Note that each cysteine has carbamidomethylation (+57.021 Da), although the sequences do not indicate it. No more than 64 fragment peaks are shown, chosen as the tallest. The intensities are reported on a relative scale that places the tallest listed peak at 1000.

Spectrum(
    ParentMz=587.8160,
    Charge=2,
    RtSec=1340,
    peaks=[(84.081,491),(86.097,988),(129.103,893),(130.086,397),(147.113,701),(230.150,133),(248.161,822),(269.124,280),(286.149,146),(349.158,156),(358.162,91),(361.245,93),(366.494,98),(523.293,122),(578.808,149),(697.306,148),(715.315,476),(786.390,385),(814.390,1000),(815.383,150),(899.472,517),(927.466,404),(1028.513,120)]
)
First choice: ERPCATVITK - 0.99
Formula: C49H87N15O16S | Precursor mass error: -0.1 ppm | Explained intensity: 97% | Bond coverage: 6 of 9 | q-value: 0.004 | Protein match: Uncharacterized protein (DPMN_107719, A0A9D4K776) | Position in protein: 170-179 | Residues the ladder does not order: P3-T6
Matched peaks:
y1: 147.113
y2: 248.161
y3: 361.245
y9(2+): 523.293
b2: 286.149
b6: 715.315
b6(2+): 358.162
b7: 814.390
b8: 927.466
b9: 1028.513
y1-H2O: 129.103
y1-NH3: 130.086
y2-H2O: 230.150
b2-NH3: 269.124
b6-H2O: 697.306
b6-H2O(2+): 349.158
a7: 786.390
a8: 899.472
p-H2O(2+): 578.808
Imm-K-NH3: 84.081
Imm-L/I: 86.097

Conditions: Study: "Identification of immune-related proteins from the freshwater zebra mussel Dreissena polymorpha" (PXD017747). Material from Dreissena polymorpha was analysed. Proteins were proteolysed with trypsin. Note that the instrument was Q Exactive HF.